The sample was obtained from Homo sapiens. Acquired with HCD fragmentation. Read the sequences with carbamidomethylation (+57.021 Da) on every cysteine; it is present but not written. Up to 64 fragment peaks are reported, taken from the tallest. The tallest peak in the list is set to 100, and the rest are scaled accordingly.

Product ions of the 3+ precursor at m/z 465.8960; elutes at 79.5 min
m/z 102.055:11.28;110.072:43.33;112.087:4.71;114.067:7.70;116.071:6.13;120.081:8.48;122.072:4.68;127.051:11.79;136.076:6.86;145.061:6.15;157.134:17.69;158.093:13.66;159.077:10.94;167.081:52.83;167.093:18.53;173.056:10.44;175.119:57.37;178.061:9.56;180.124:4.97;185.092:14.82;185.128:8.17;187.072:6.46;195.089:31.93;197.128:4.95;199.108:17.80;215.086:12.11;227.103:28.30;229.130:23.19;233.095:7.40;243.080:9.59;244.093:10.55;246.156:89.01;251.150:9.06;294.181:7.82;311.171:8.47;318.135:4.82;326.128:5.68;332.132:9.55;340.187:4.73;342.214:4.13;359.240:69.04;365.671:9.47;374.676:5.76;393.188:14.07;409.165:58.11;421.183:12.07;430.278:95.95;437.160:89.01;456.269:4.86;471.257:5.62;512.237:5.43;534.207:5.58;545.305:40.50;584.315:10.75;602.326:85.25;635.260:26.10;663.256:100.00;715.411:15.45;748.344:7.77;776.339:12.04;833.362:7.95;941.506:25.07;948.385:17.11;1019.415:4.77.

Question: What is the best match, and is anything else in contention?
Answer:
  EMGHPEIGDAIAR, probability 99%

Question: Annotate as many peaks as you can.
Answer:
102.055 a1
110.072 H immonium
112.087 R-NH3 immonium
145.061 GD-CO internal
157.134 AI-CO internal
158.093 y1-NH3
159.077 DA-CO internal
167.093 GH-CO internal
173.056 GD internal
175.119 y1
180.124 y3 2+
185.128 AI internal
187.072 DA internal
195.089 GH internal
199.108 PE-CO internal
227.103 PE internal
229.130 y2-NH3
233.095 a2
243.080 b2-H2O
244.093 GDA internal
246.156 y2
326.128 MGH internal
332.132 b6-H2O 2+
340.187 PEI internal
342.214 y3-NH3
359.240 y3
421.183 GHPE internal
430.278 y4
437.160 b4-H2O
471.257 y9 2+
512.237 PEIGD internal
545.305 y5
584.315 y6-H2O
602.326 y6
663.256 b6-H2O
715.411 y7
776.339 b7-H2O
833.362 b8-H2O
941.506 y9
948.385 b9-H2O

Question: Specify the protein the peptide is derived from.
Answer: Farnesyl pyrophosphate synthase (FDPS, P14324), residues 98 to 110.

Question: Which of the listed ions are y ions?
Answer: y1, y2, y3, y4, y5, y6, y7 and y9.

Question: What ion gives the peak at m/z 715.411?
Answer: The peak at m/z 715.411 comes from y7, that is, the last 7 residues (IGDAIAR), charge 1+.

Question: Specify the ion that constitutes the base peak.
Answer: The peak at m/z 663.256 comes from b6-H2O, that is, the first 6 residues (EMGHPE), charge 1+ after loss of water.